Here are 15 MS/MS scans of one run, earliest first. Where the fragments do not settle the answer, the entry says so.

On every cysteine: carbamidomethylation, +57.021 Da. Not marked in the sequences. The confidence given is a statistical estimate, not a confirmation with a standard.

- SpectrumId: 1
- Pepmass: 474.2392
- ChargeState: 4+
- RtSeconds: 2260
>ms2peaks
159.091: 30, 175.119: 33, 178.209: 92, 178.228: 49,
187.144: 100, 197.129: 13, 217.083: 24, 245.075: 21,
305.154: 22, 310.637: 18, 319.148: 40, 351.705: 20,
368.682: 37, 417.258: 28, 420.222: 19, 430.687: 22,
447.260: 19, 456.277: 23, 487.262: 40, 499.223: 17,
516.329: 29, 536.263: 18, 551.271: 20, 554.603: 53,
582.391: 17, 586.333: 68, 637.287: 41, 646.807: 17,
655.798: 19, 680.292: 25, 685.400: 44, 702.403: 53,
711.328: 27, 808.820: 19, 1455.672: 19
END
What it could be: {"TLQIQK(gg)AHGDHMASSR": "good"}
Identified fragments: 175.12 y(1) | 420.22 y(4) | 551.27 y(5) | 430.69 y(8)²⁺ | 499.22 y(9)²⁺ | 655.80 y(11)²⁺ | 456.28 b(4) | 646.81 y(11)-H2O²⁺ | 711.33 y(12)-NH3²⁺ | 197.13 b(2)-H2O | 187.14 a(2)

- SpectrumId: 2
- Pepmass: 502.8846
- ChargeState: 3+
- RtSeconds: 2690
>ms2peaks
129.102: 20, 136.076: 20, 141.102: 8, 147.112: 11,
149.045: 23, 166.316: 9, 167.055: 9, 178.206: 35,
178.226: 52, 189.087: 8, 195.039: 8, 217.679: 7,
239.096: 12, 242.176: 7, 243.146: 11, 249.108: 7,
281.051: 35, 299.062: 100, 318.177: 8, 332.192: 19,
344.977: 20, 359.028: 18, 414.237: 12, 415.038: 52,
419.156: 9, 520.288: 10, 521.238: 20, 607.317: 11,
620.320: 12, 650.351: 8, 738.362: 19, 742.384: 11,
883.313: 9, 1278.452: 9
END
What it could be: {"DNSTMGYMM(ox)AK(gg)K": "fair", "DNSTMGYM(ox)MAK(gg)K": "speculative"}
The site of the modification is ambiguous.
Identified fragments under the best match: 147.11 y(1) | 607.32 y(4) | 738.36 y(5) | 129.10 y(1)-H2O | 883.31 b(8)-NH3 | 136.08 Y immonium

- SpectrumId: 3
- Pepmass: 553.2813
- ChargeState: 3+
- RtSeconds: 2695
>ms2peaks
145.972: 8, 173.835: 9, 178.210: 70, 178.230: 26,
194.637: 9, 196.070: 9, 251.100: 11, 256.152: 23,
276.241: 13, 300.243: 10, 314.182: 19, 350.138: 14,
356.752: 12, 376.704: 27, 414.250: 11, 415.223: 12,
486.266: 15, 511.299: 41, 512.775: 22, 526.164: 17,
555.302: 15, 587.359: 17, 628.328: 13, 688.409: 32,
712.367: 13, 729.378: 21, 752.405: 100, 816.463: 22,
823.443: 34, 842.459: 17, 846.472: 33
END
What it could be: {"ADYATAK(gg)APGSPAAPR": "good"}
Identified fragments: 414.25 y(4) | 511.30 y(5) | 256.15 y(5)²⁺ | 752.41 y(8) | 376.70 y(8)²⁺ | 823.44 y(9) | 350.14 b(3) | 486.27 internal ATAK(gg)

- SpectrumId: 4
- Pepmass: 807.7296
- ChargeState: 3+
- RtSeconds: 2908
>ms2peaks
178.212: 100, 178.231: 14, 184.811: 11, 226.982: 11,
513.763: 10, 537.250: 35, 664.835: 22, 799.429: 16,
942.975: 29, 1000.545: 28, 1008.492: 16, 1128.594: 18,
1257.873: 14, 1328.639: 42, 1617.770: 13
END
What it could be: {"K(gg)YMPAVTSTPTVNQHETSTSK": "tentative"}
Identified fragments: 1328.64 y(12) | 664.84 y(12)²⁺ | 1617.77 y(15) | 942.98 y(18)²⁺ | 1008.49 y(19)²⁺ | 537.25 b(3)

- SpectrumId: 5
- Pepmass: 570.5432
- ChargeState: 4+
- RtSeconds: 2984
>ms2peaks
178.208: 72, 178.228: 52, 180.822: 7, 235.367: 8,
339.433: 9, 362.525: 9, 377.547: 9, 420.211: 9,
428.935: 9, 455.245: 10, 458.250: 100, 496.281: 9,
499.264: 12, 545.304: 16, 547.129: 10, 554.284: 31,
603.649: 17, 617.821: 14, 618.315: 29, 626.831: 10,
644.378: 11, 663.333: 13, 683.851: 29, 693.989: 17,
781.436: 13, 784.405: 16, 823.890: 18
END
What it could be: {"GGENIK(gg)SINQQSGAHVELQR": "good"}
Identified fragments: 545.30 y(4) | 644.38 y(5) | 781.44 y(6) | 455.25 y(8)²⁺ | 626.83 y(11)²⁺ | 683.85 y(12)²⁺ | 603.65 y(15)³⁺ | 554.28 y(10)-NH3²⁺ | 617.82 y(11)-H2O²⁺ | 618.32 y(11)-NH3²⁺

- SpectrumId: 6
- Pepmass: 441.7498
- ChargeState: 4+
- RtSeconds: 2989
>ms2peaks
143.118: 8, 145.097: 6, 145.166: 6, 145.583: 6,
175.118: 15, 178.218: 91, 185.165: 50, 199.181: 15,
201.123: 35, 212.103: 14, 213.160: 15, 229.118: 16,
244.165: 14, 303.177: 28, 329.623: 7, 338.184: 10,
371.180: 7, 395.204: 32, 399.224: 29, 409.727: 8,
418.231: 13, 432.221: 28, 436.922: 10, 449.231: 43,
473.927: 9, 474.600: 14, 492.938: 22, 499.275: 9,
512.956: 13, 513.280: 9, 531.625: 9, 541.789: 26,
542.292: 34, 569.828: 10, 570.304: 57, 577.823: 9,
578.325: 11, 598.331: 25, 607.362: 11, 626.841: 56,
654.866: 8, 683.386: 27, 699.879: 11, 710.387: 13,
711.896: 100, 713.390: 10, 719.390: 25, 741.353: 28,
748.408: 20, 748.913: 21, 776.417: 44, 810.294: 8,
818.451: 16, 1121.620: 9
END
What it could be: {"IVEGILK(gg)RPPDEQR": "firm"}
Identified fragments: 175.12 y(1) | 303.18 y(2) | 432.22 y(3) | 741.35 y(6) | 371.18 y(6)²⁺ | 449.23 y(7)²⁺ | 570.30 y(8)²⁺ | 626.84 y(9)²⁺ | 418.23 y(9)³⁺ | 683.39 y(10)²⁺ | 711.90 y(11)²⁺ | 776.42 y(12)²⁺ | 213.16 b(2) | 399.22 b(4) | 185.17 a(2) | 201.12 internal VE-CO | 229.12 internal VE

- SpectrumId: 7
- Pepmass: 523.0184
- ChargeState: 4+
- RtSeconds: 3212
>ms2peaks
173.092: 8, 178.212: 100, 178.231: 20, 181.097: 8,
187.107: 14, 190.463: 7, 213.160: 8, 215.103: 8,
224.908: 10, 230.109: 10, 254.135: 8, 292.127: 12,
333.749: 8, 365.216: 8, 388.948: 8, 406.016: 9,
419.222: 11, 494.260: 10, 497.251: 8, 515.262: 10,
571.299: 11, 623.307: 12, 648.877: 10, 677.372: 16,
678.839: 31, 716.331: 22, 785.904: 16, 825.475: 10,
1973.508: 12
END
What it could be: {"YQVQTICEK(gg)GLHVGQSK": "fair", "YQVQTICEKGLHVGQSK(gg)": "speculative"}
The site of the modification is ambiguous.
Identified fragments under the best match: 419.22 y(4) | 678.84 y(11)²⁺ | 785.90 y(13)²⁺ | 292.13 b(2) | 173.09 y(3)-NH3²⁺

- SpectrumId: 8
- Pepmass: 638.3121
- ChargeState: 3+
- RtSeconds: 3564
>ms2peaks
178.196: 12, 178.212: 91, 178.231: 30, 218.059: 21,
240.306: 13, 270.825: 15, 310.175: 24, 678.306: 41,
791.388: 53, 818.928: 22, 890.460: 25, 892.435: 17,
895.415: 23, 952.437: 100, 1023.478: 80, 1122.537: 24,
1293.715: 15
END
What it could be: {"GCFK(gg)AIVAGDQNVEYK": "good"}
Identified fragments: 310.18 y(2) | 895.42 y(7) | 952.44 y(8) | 1023.48 y(9) | 1122.54 y(10) | 218.06 b(2) | 678.31 b(5) | 791.39 b(6) | 890.46 b(7)

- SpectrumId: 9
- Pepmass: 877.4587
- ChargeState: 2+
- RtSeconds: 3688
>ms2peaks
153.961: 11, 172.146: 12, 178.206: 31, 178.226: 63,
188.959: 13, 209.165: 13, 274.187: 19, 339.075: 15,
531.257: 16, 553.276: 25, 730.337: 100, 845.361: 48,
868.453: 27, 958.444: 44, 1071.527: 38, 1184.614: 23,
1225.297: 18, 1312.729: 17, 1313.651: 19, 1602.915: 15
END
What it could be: {"QAK(gg)QLLIDPEDDVR": "good"}
Identified fragments: 274.19 y(2) | 730.34 y(6) | 845.36 y(7) | 958.44 y(8) | 1071.53 y(9) | 1184.61 y(10) | 553.28 b(4)-NH3 | 868.45 p-H2O²⁺

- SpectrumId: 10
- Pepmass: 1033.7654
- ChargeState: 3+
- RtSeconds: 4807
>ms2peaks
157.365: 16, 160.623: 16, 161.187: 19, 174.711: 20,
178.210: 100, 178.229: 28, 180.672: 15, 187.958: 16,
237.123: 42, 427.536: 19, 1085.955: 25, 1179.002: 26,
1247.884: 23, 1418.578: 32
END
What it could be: {"TYADYESVNECMEGVCK(gg)MYEEHLK": "tentative", "TYADYESVNECMEGVCKMYEEHLK(gg)": "speculative"}
The site of the modification is ambiguous.
Identified fragments under the best match: 1085.96 y(16)²⁺ | 1179.00 y(18)²⁺ | 237.12 a(2)

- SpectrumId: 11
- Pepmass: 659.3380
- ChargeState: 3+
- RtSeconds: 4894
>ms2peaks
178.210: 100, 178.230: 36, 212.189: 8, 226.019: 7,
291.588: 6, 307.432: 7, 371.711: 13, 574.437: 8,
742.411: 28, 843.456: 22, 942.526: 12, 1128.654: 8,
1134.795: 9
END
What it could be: {"FDDDK(gg)VSIVTPEDILR": "tentative"}
Identified fragments: 742.41 y(6) | 371.71 y(6)²⁺ | 843.46 y(7) | 942.53 y(8)

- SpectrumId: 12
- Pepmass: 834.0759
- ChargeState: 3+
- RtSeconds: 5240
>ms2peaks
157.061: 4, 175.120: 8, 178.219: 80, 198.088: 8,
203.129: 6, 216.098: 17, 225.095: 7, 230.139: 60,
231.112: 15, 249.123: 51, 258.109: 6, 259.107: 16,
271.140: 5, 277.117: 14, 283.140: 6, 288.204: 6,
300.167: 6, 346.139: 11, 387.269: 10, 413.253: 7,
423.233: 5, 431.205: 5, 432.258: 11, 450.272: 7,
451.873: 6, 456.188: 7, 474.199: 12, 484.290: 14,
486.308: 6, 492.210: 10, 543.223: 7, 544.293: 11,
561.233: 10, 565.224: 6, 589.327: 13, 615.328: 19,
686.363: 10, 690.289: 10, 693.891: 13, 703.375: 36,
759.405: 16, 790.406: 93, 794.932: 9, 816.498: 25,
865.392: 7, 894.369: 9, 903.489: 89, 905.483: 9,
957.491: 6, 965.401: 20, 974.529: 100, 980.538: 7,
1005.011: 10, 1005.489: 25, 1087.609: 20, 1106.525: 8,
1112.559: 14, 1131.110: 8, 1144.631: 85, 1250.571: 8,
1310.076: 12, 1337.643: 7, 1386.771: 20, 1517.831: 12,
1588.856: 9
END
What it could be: {"EFSQSFDAAMK(gg)GLALSNSDVIR": "firm"}
Identified fragments: 175.12 y(1) | 288.20 y(2) | 387.27 y(3) | 589.33 y(5) | 703.38 y(6) | 790.41 y(7) | 903.49 y(8) | 974.53 y(9) | 1087.61 y(10) | 1144.63 y(11) | 1386.77 y(12) | 693.89 y(12)²⁺ | 1517.83 y(13) | 759.41 y(13)²⁺ | 1588.86 y(14) | 794.93 y(14)²⁺ | 1005.01 y(18)²⁺ | 1112.56 y(20)²⁺ | 277.12 b(2) | 492.21 b(4) | 484.29 y(4)-H2O | 957.49 y(9)-NH3 | 259.11 b(2)-H2O | 346.14 b(3)-H2O | 474.20 b(4)-H2O | 561.23 b(5)-H2O | 894.37 b(8)-H2O | 965.40 b(9)-H2O | 249.12 a(2) | 198.09 internal SQ-H2O | 216.10 internal SQ | 258.11 internal DAA | 300.17 internal K(gg)G | 413.25 internal K(gg)GL | 431.21 internal MK(gg)G | 544.29 internal MK(gg)GL

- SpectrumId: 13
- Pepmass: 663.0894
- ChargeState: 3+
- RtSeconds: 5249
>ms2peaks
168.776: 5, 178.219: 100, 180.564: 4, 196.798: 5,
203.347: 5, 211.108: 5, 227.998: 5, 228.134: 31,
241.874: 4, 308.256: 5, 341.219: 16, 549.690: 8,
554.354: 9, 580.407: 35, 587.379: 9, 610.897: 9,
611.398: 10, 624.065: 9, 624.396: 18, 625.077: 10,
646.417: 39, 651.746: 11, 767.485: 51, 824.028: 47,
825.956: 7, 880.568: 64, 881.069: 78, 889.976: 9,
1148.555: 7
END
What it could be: {"VQLIK(gg)ALLALPIRPATR": "good"}
Identified fragments: 554.35 y(10)²⁺ | 610.90 y(11)²⁺ | 646.42 y(12)²⁺ | 824.03 y(14)²⁺ | 549.69 y(14)³⁺ | 587.38 y(15)³⁺ | 228.13 b(2) | 341.22 b(3) | 767.49 b(6) | 880.57 b(7) | 211.11 b(2)-NH3 | 611.40 y(11)²⁺+i

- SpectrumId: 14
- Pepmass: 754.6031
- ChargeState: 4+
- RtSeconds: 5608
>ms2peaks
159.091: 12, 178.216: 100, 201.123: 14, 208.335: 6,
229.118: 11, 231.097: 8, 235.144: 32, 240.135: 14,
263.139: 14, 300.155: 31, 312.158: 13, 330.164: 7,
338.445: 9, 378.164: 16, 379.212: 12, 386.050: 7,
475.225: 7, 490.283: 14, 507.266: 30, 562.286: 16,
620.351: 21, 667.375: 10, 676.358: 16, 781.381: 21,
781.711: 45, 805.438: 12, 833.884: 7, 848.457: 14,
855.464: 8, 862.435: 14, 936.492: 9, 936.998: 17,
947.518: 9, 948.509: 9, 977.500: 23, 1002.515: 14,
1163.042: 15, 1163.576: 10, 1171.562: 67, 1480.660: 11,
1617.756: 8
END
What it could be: {"ETVYCLNDDDETEVLK(gg)EDIIQGFR": "good"}
Identified fragments: 379.21 y(3) | 507.27 y(4) | 620.35 y(5) | 848.46 y(7) | 977.50 y(8) | 231.10 b(2) | 330.16 b(3) | 312.16 b(3)-H2O | 475.23 b(4)-H2O

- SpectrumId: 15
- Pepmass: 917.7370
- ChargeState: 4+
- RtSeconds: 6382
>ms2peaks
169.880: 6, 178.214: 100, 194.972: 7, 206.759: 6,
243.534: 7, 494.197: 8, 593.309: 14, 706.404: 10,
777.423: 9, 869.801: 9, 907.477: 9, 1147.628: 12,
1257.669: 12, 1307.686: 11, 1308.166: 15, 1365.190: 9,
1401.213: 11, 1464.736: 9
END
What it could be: {"SLTGVVNAQALTSAFSPHTK(gg)PWIGLAEALGTLM(ox)R": "tentative"}
Identified fragments: 593.31 y(5) | 706.40 y(6) | 777.42 y(7) | 1147.63 y(11) | 1307.69 y(23)²⁺

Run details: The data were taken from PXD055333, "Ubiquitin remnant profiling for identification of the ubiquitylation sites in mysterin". Material from Homo sapiens was analysed. The sample was digested using trypsin. Mass spectrometer Orbitrap Fusion Lumos, fragmentation HCD.